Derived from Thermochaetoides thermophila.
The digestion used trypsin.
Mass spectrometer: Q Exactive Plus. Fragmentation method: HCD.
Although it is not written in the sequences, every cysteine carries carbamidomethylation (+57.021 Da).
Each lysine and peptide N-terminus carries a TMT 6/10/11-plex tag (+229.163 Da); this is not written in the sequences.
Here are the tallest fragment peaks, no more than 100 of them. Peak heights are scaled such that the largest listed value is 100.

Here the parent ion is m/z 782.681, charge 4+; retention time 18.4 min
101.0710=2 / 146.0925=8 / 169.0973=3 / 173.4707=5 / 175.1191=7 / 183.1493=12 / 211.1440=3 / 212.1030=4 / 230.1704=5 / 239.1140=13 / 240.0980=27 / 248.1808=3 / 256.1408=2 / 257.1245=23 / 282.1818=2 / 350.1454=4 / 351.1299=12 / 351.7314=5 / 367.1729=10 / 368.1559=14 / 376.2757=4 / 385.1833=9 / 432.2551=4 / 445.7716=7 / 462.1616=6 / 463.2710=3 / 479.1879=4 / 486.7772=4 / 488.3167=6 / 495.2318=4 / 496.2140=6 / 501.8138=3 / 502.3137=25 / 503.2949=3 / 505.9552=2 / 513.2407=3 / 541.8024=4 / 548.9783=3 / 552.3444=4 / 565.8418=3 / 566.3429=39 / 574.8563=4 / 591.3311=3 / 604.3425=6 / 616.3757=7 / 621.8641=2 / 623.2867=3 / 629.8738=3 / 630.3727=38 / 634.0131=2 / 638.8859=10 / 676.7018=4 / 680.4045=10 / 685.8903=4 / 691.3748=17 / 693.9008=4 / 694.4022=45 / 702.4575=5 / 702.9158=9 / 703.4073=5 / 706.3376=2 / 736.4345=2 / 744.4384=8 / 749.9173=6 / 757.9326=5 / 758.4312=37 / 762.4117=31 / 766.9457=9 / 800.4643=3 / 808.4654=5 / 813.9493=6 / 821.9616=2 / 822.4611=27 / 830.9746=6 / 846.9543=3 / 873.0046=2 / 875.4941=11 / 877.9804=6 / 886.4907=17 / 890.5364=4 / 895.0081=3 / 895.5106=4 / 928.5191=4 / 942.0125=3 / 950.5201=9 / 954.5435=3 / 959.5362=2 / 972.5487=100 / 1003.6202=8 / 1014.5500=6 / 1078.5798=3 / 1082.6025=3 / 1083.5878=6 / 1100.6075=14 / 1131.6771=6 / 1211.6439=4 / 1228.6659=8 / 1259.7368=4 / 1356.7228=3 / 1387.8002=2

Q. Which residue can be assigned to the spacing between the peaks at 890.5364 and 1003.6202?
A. The peaks are 113.0838 apart, matching leucine or isoleucine (L/I) with residue mass 113.0841.

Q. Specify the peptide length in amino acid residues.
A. The peptide has 24 residues.

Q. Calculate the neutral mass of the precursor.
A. 3126.695 Da = 4 × (m/z − 1.00728).

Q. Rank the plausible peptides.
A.
1) KDSTIQQQQQQQQQPIASTAGSIR | near certain

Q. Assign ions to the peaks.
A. 101.07 is imm Q | 175.12 is y1+ | 183.15 is internal PI-CO | 211.14 is internal PI | 230.17 is whole tag | 257.12 is internal QQ | 282.18 is internal PIA | 351.73 is b2++ | 385.18 is internal QQQ | 432.26 is y4+ | 445.77 is b4++ | 486.78 is y10++ | 502.31 is b5++ | 503.29 is y5+ | 513.24 is internal QQQQ | 541.80 is y11-H2O++ | 566.34 is b6++ | 604.34 is y6+ | 621.86 is b7-NH3++ | 630.37 is b7++ | 685.89 is b8-NH3++ | 691.37 is y7+ | 694.40 is b8++ | 702.46 is b2+ | 749.92 is b9-NH3++ | 758.43 is b9++ | 762.41 is y8+ | 813.95 is b10-NH3++ | 822.46 is b10++ | 875.49 is y9+ | 877.98 is b11-NH3++ | 886.49 is b11++ | 890.54 is b4+ | 942.01 is b12-NH3++ | 950.52 is b12++ | 954.54 is y10-H2O+ | 972.55 is y10+ | 1003.62 is b5+ | 1014.55 is b13++ | 1078.58 is b14++ | 1082.60 is y11-H2O+ | 1083.59 is y11-NH3+ | 1100.61 is y11+ | 1131.68 is b6+ | 1211.64 is y12-NH3+ | 1228.67 is y12+ | 1259.74 is b7+ | 1356.72 is y13+ | 1387.80 is b8+

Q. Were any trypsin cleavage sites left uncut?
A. Number missed: 1, directly after K1.

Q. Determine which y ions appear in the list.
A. y1, y4, y5, y6, y7, y8, y9, y10, y11, y12 and y13.

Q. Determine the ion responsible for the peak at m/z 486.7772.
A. That peak, m/z 486.7772, is y10++: the last 10 residues (PIASTAGSIR), charge 2+.